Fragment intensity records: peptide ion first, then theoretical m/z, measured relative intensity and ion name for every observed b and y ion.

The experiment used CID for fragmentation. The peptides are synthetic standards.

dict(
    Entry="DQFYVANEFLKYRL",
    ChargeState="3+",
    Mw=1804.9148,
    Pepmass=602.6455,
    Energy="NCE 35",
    ions={226.137: (33, "y3++"), 244.093: (197, "b2"), 391.161: (98, "b3"), 541.803: (49, "y8++"), 554.225: (66, "b4"), 577.322: (164, "y9++"), 626.856: (312, "y10++"), 653.293: (49, "b5"), 708.388: (983, "y11++"), 781.922: (1000, "y12++"), 837.917: (16, "b13++")}
)

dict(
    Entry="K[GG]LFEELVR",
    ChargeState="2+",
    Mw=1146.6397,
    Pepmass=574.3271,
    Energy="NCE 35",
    ions={175.119: (40, "y1"), 274.187: (60, "y2"), 356.229: (240, "b2"), 387.271: (90, "y3"), 503.298: (190, "b3"), 516.314: (140, "y4"), 632.340: (50, "b4"), 645.357: (280, "y5"), 761.383: (50, "b5"), 792.425: (1000, "y6"), 874.467: (60, "b6"), 905.509: (80, "y7"), 973.535: (100, "b7")}
)

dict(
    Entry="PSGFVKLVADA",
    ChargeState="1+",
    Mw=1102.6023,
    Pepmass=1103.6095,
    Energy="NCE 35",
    ions={389.182: (30, "b4"), 488.271: (130, "y5"), 616.366: (220, "y6"), 715.435: (60, "y7"), 729.429: (250, "b7"), 828.498: (790, "b8"), 899.535: (590, "b9"), 919.525: (30, "y9"), 1006.557: (20, "y10"), 1014.562: (1000, "b10")}
)

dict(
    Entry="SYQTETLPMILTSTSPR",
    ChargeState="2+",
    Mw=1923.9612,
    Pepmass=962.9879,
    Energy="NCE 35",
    ions={359.204: (10, "y3"), 460.251: (10, "y4"), 480.209: (10, "b4"), 547.283: (50, "y5"), 609.251: (30, "b5"), 648.331: (90, "y6"), 658.866: (20, "y12++"), 710.299: (40, "b6"), 761.415: (150, "y7"), 823.383: (150, "b7"), 837.940: (20, "y15++"), 874.499: (30, "y8"), 919.472: (20, "y16++"), 920.436: (20, "b8"), 1051.476: (10, "b9"), 1102.593: (1000, "y10"), 1164.561: (90, "b10"), 1215.677: (120, "y11"), 1277.645: (40, "b11"), 1316.724: (200, "y12"), 1378.692: (40, "b12"), 1445.767: (30, "y13"), 1546.815: (50, "y14"), 1566.772: (10, "b14"), 1653.804: (10, "b15")}
)

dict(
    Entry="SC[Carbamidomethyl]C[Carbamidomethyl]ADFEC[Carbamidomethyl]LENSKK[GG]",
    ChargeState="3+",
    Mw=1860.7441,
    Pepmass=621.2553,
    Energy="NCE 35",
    ions={248.070: (150, "b2"), 261.156: (130, "y1"), 389.251: (80, "y2"), 408.101: (60, "b3"), 416.730: (60, "y6++"), 476.283: (170, "y3"), 479.138: (100, "b4"), 496.745: (230, "y7++"), 561.266: (70, "y8++"), 590.326: (500, "y4"), 594.165: (210, "b5"), 634.801: (60, "y9++"), 692.314: (110, "y10++"), 719.368: (410, "y5"), 727.833: (310, "y11++"), 741.233: (140, "b6"), 801.305: (70, "b13++"), 807.848: (1000, "y12++"), 832.452: (140, "y6"), 870.276: (190, "b7"), 887.863: (90, "y13++"), 992.483: (60, "y7"), 1030.306: (150, "b8"), 1143.390: (50, "b9"), 1272.433: (20, "b10")}
)

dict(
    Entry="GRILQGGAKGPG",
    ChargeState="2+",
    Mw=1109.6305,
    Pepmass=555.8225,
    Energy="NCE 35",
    ions={173.092: (90, "y2"), 214.130: (30, "b2"), 230.114: (260, "y3"), 327.214: (20, "b3"), 358.208: (190, "y4"), 429.246: (30, "y5"), 440.298: (170, "b4"), 441.269: (90, "b9++"), 449.261: (90, "y10++"), 469.780: (570, "b10++"), 486.267: (30, "y6"), 518.307: (140, "b11++"), 543.289: (160, "y7"), 568.357: (160, "b5"), 625.378: (50, "b6"), 671.347: (20, "y8"), 682.399: (130, "b7"), 753.437: (710, "b8"), 784.431: (20, "y9"), 881.532: (1000, "b9"), 897.515: (30, "y10"), 938.553: (300, "b10")}
)

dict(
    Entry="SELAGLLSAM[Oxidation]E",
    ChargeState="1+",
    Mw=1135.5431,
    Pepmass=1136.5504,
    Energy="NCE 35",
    ions={330.166: (20, "b3"), 366.133: (60, "y3"), 401.203: (20, "b4"), 453.165: (200, "y4"), 458.225: (60, "b5"), 566.249: (580, "y5"), 571.309: (350, "b6"), 679.333: (140, "y6"), 684.393: (830, "b7"), 736.355: (650, "y7"), 771.425: (450, "b8"), 807.392: (500, "y8"), 842.462: (560, "b9"), 920.476: (580, "y9"), 989.497: (1000, "b10")}
)

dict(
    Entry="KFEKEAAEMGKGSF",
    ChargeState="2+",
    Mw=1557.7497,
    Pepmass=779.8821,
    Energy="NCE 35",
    ions={276.171: (30, "b2"), 310.140: (20, "y3"), 402.716: (20, "b7++"), 405.213: (110, "b3"), 438.235: (110, "y4"), 467.237: (20, "b8++"), 495.256: (300, "y5"), 532.758: (40, "b9++"), 533.308: (250, "b4"), 561.268: (60, "b10++"), 577.779: (90, "y11++"), 625.316: (830, "b11++"), 626.297: (560, "y6"), 642.300: (120, "y12++"), 653.827: (450, "b12++"), 662.351: (140, "b5"), 697.343: (820, "b13++"), 715.835: (1000, "y13++"), 733.388: (220, "b6"), 755.339: (210, "y7"), 804.425: (210, "b7"), 826.376: (230, "y8"), 897.413: (350, "y9"), 933.468: (610, "b8"), 1026.456: (290, "y10"), 1064.508: (480, "b9"), 1121.530: (370, "b10"), 1154.551: (280, "y11"), 1249.625: (80, "b11"), 1283.594: (170, "y12"), 1430.662: (90, "y13")}
)